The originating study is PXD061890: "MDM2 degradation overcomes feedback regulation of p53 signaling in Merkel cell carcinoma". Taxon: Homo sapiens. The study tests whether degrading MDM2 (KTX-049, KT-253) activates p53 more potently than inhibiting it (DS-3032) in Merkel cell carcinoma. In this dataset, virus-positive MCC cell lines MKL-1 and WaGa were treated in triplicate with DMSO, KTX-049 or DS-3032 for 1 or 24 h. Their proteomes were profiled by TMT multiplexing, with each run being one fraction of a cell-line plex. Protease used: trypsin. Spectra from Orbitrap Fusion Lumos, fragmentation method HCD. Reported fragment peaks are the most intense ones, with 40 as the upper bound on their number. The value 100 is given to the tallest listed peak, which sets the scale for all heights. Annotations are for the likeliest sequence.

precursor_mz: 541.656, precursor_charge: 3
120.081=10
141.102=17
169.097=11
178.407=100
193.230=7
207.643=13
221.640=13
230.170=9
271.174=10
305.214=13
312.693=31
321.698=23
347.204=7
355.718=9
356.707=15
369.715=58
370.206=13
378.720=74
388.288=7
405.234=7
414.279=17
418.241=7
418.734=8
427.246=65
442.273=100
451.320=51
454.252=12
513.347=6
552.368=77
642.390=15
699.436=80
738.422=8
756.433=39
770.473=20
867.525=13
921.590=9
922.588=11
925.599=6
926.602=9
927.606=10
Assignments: 451.320 y1, 552.368 y2, 699.436 y3, 770.473 y4, 867.525 y5, 442.273 b1, 221.640 b1^2, 271.174 b2^2, 642.390 b3, 321.698 b3^2, 756.433 b4, 378.720 b4^2, 427.246 b5^2, 312.693 b3-18^2, 738.422 b4-18, 369.715 b4-18^2, 370.206 b4-17^2, 418.241 b5-18^2, 418.734 b5-17^2, 454.252 b6-17^2, 414.279 a1, 513.347 a2, 141.102 internal-PA-28, 169.097 internal-PA, 120.081 imm(F), 305.214 intact tag
Match: (+304.21)-HVTNPAFTK(+304.21)
Conf.: 99%
Alternative assignments: none in contention
Chemical formula: C62[13C]14H121N15[15N]4O19
Share of listed intensity explained: 78%
Backbone bonds with an ion: 8 of 8
Source protein: SWI/SNF complex subunit SMARCC1 (SMARCC1, Q92922)
Species: Homo sapiens
Measured neutral mass: 1621.946 Da
Residues whose order the peaks leave open: none